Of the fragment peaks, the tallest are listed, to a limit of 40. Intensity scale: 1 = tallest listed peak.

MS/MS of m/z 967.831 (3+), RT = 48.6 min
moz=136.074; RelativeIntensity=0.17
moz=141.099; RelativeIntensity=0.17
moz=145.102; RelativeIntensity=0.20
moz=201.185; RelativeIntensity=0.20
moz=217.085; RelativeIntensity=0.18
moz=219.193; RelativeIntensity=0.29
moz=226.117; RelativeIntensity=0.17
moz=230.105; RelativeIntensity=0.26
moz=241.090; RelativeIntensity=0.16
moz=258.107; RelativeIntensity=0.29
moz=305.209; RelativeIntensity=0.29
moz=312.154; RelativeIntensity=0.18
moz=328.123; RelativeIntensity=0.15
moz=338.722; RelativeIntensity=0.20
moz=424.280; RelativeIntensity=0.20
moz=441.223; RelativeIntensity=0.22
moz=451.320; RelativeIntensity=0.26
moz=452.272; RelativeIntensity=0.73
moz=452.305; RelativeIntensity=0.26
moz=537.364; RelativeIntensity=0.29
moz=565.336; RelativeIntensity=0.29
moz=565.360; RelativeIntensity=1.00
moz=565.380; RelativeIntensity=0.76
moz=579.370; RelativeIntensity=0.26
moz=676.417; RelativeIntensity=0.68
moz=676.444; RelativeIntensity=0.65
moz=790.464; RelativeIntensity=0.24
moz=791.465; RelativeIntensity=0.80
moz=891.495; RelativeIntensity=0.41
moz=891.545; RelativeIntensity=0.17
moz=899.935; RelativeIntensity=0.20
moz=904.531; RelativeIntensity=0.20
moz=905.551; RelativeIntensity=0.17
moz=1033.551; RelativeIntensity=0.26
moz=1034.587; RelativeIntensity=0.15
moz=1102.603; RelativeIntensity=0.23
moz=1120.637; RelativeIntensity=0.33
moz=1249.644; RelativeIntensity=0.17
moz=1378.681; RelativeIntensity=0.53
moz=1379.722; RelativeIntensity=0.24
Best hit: (itraq8)-FLPELESEEYQELVTNPQK(itraq8)
Probability correct: 0.99
Molecular formula: C117[13C]14H205N29[15N]2O42; Backbone bonds with an ion: 12 of 18
Peak assignments:
136.074 imm. Y
226.117 internal PQ
258.107 internal QE
305.209 whole tag
338.722 y3²⁺
424.280 a1
451.320 y1
452.272 b1
537.364 a2
565.360 b2
579.370 y2
676.417 y3
790.464 y4
791.465 b4
891.495 y5
904.531 b5
1102.603 b7-H2O
1120.637 b7
1249.644 b8
1378.681 b9

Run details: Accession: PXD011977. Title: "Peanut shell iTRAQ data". The analysed material came from Arachis hypogaea. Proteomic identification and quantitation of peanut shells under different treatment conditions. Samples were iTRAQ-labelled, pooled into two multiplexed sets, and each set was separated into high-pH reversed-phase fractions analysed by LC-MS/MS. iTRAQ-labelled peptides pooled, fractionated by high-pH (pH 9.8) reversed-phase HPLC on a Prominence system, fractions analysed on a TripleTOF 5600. Conditions of this sample: run type: fraction series; material: shell; extract: high-pH reversed-phase peptide fraction; itraq channels: mixed treatment conditions. The peptides come from proteins digested with trypsin. Instrument used: TripleTOF 5600.